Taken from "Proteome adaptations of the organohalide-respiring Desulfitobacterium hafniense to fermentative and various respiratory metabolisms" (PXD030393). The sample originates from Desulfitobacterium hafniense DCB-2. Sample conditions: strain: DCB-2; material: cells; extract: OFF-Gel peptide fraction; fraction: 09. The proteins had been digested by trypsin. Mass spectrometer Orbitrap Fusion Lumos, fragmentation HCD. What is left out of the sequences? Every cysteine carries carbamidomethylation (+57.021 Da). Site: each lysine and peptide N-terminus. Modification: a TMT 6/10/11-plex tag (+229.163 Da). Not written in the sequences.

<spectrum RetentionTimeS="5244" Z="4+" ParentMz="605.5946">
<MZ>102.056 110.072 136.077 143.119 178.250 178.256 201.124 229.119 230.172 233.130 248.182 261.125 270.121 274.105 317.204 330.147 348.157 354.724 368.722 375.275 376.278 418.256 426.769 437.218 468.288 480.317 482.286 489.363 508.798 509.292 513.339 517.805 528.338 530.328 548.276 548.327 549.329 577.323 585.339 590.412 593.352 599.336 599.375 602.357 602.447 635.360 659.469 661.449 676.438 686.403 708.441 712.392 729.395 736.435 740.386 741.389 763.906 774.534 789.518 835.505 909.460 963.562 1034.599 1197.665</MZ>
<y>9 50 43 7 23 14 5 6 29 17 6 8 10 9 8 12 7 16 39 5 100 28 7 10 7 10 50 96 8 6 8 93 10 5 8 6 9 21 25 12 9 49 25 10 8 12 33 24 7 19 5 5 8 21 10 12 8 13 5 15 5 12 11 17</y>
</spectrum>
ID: AINAHVQAYPYSSEGLLK [0.99]
Modifications: only the fixed ones
Elemental formula: C105[13C]8H177N25[15N]2O31
Calculated mass: 2418.3313 Da
Organism: Desulfitobacterium hafniense
Measured neutral mass: 2418.349 Da
Identified fragments: Imm-E 102.056; Imm-H 110.072; Imm-Y 136.077; cleaved tag 230.172; internal YP-CO 233.130; internal YP 261.125; internal SEG 274.105; internal PYS-H2O 330.147; internal PYS 348.157; b5^2 368.722; y1 376.278; b6^2 418.256; b7^2 482.286; y2 489.363; b8-H2O^2 508.798; b8-NH3^2 509.292; b8^2 517.805; b3 528.338; b9^2 599.336; b4 599.375; y3 602.447; y4 659.469; a5 708.441; b11^2 729.395; b5 736.435; b12-H2O^2 763.906; b6 835.505; b15^2 909.460; b7 963.562; b8 1034.599; b9 1197.665